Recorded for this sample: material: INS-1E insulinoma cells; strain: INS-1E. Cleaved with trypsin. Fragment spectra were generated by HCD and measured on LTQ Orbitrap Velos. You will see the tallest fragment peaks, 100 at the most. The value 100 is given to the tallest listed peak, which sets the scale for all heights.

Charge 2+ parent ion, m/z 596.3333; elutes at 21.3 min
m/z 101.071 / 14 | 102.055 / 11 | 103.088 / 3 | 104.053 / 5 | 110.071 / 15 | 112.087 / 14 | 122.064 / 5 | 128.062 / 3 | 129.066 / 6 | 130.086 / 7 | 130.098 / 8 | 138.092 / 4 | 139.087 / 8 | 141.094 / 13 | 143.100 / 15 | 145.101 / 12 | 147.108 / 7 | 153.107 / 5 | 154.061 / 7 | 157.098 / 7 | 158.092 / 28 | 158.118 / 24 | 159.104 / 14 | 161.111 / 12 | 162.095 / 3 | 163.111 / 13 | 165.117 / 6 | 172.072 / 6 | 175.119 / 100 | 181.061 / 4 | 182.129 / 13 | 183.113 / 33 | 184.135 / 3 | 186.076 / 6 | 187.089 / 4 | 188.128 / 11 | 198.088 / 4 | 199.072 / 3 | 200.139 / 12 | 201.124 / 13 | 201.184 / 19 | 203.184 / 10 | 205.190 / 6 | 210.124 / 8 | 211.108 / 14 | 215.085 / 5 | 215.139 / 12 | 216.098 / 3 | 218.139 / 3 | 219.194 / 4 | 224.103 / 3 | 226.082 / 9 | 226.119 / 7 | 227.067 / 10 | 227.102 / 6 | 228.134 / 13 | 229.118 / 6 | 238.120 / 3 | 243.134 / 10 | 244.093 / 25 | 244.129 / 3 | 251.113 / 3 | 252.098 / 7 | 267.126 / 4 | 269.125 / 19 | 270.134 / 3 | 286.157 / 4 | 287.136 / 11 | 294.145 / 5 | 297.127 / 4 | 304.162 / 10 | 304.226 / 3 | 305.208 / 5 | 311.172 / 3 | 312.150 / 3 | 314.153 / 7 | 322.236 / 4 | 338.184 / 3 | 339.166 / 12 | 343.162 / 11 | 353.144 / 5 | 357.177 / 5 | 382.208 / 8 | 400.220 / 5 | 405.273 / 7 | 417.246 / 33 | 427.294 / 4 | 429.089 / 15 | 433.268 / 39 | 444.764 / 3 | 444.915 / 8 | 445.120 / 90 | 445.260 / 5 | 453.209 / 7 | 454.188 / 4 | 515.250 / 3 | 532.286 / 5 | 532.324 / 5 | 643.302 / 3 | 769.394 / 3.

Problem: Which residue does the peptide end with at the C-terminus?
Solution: That is arginine (R).

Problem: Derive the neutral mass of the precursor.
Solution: Applying (m/z − 1.00728) × 2 yields 1190.652 Da.

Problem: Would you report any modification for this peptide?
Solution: Yes, modified as follows: an iTRAQ 8-plex tag on the N-terminus.

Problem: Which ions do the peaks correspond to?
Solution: 175.119 y1 +R, 304.162 y2 +E, 417.246 y3 +L, 532.286 y4 +D, 433.268 b1 +[iTRAQ8plex]-Q, 532.324 b2 +V, 158.092 y1-17, 286.157 y2-18, 287.136 y2-17, 400.220 y3-17, 515.250 y4-17, 643.302 y5-17, 405.273 a1, 343.162 VQD internal, 357.177 QDL internal, 101.071 imm(Q), 102.055 imm(E), 112.087 imm(R-17), 305.208 whole tag

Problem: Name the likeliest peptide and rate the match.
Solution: [iTRAQ8plex]-QVQDLER (confidence 0.99)

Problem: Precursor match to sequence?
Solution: Error -3.5 ppm vs. calculated m/z 596.3354.